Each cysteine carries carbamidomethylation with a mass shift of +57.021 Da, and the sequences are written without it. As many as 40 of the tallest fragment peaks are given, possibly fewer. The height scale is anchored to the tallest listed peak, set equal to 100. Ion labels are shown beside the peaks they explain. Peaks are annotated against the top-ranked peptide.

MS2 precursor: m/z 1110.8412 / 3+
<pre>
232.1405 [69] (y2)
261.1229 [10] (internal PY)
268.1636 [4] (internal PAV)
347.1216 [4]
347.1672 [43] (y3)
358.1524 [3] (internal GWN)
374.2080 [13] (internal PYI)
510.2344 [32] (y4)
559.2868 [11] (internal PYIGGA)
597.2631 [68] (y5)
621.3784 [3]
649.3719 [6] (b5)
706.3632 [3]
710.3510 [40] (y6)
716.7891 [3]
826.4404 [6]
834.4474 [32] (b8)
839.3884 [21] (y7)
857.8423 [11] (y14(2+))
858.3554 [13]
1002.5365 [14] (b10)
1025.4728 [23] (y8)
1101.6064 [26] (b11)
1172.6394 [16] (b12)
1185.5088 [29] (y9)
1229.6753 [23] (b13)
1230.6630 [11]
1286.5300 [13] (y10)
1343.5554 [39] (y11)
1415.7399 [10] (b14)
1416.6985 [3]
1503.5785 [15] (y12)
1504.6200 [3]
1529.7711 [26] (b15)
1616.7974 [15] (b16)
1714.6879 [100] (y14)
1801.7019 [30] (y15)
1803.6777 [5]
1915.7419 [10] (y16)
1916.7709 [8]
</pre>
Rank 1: KFPYIGGAPAVAGWNSPNCGTCWELSYN(deam)GR (99%)
Mass error: -0.1 ppm | Share of listed intensity explained: 92% | Backbone bonds with an ion: 20 of 29 | Neutral mass: 3329.502 Da | Residues whose order the peaks leave open: K1-I5, G6-A8, P9-A10, P17-N18, G29-R30

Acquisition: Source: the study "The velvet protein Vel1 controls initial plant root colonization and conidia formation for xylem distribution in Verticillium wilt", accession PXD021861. Derived from Verticillium dahliae JR2. Recorded for this sample: strain: JR2; material: mycelium; medium: potato dextrose medium; time: 72 h growth; extract: GFP-Trap affinity pull-down. The proteins were cleaved with trypsin. The peptides were measured on Q Exactive HF. These are deconvoluted peaks, so an ion of higher charge, the precursor included, can appear at its 1+ m/z.